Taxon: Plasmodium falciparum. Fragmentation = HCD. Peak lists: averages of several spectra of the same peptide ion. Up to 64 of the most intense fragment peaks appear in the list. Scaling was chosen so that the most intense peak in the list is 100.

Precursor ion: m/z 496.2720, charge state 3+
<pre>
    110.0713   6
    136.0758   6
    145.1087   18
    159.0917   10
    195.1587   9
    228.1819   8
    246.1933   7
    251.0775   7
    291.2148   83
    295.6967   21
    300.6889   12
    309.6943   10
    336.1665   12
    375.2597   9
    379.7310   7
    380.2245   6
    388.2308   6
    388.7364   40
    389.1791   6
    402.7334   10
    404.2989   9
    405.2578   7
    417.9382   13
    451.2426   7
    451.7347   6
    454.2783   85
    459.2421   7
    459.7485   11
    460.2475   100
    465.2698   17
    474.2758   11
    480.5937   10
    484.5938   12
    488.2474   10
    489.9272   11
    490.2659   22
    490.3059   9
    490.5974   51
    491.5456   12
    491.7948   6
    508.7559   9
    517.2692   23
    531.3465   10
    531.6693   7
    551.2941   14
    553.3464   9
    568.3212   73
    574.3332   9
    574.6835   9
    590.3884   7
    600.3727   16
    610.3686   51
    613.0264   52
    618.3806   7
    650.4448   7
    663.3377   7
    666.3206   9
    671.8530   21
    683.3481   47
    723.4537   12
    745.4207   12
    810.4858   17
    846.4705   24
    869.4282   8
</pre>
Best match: [iTRAQ4plex]-K[iTRAQ4plex]NSWDNYK[iTRAQ4plex]
Assignment confidence: near certain
Elemental formula: C59[13C]9H103N16[15N]3O18
Matched intensity: 55%
Bond coverage: 6 of 7
Order not shown by the fragments: K1-N2
Fragment assignments:
<pre>
    110.0713   6 [unknown]
    136.0758   6 [Y immonium]
    145.1087   18 [whole tag]
    159.0917   10 [W immonium]
    195.1587   9 [unknown]
    228.1819   8 [unknown]
    246.1933   7 [unknown]
    251.0775   7 [unknown]
    291.2148   83 [y1]
    295.6967   21 [unknown]
    300.6889   12 [b3-H2O^2]
    309.6943   10 [b3^2]
    336.1665   12 [unknown]
    375.2597   9 [unknown]
    379.7310   7 [unknown]
    380.2245   6 [unknown]
    388.2308   6 [unknown]
    388.7364   40 [unknown]
    389.1791   6 [unknown]
    402.7334   10 [b4^2]
    404.2989   9 [unknown]
    405.2578   7 [unknown]
    417.9382   13 [unknown]
    451.2426   7 [b5-H2O^2]
    451.7347   6 [b5-NH3^2]
    454.2783   85 [y2]
    459.2421   7 [unknown]
    459.7485   11 [unknown]
    460.2475   100 [b5^2]
    465.2698   17 [unknown]
    474.2758   11 [unknown]
    480.5937   10 [unknown]
    484.5938   12 [unknown]
    488.2474   10 [unknown]
    489.9272   11 [unknown]
    490.2659   22 [prec-H2O^3]
    490.3059   9 [unknown]
    490.5974   51 [prec-NH3^3]
    491.5456   12 [unknown]
    491.7948   6 [unknown]
    508.7559   9 [b6-NH3^2]
    517.2692   23 [b6^2]
    531.3465   10 [b2]
    531.6693   7 [unknown]
    551.2941   14 [y3-NH3]
    553.3464   9 [unknown]
    568.3212   73 [y3]
    574.3332   9 [unknown]
    574.6835   9 [unknown]
    590.3884   7 [a3]
    600.3727   16 [b3-H2O]
    610.3686   51 [unknown]
    613.0264   52 [unknown]
    618.3806   7 [b3]
    650.4448   7 [unknown]
    663.3377   7 [unknown]
    666.3206   9 [y4-NH3]
    671.8530   21 [unknown]
    683.3481   47 [y4]
    723.4537   12 [unknown]
    745.4207   12 [unknown]
    810.4858   17 [unknown]
    846.4705   24 [unknown]
    869.4282   8 [y5]
</pre>